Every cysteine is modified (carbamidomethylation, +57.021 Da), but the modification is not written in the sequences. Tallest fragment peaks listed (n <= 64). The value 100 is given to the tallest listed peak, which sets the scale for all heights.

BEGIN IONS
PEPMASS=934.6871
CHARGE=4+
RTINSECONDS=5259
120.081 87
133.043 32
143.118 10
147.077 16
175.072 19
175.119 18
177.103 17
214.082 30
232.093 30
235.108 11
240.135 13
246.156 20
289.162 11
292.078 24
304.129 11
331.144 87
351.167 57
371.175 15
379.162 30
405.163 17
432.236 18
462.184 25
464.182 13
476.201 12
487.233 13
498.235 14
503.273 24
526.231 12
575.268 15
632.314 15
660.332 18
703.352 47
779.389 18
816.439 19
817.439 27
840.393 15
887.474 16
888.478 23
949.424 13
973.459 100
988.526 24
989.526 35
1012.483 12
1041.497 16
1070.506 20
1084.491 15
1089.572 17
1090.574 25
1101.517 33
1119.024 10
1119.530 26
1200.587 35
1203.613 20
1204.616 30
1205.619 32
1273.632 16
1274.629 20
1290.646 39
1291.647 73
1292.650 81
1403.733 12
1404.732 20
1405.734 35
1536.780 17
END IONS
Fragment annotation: y1 +R = 175.12, y2 +N = 289.16, y5 +IEE = 660.33, y8 +PTD = 973.46, y8(2+) = 487.23, y9 +Q = 1101.52, y10 +V = 1200.59, y26(3+) = 1012.48, y27(3+) +S = 1041.50, y28(3+) +S = 1070.51, y29(3+) +F = 1119.53, b2 +SS = 175.07, b3 +G = 232.09, b4 +F = 379.16, b5 +F = 526.23, y9-NH3 = 1084.49, y21-H2O(2+) = 1205.62, b3-H2O = 214.08, a2 = 147.08, a4 = 351.17, a5 = 498.24, imm(F) = 120.08
Hits:
1) SSGFFSSFEESDIENHLISGHNIVQPTDIEENR as its M+1 isotope	90%
Formula: C161H240N44O59 | Theoretical neutral mass: 3733.7132 Da | Intensity explained: 39% | Bonds covered: 12 of 32 | Source protein: TBC1 domain family member 1 (TBC1D1, Q86TI0) | Residues: 257-289 | Neutral mass: 3734.719 Da (M+1 peak)

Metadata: The sample material stems from Homo sapiens. Experimental condition: material: kidney tissue; method: LC-MS/MS, Q Exactive HF. The protease here was trypsin. MS/MS fragmentation: HCD.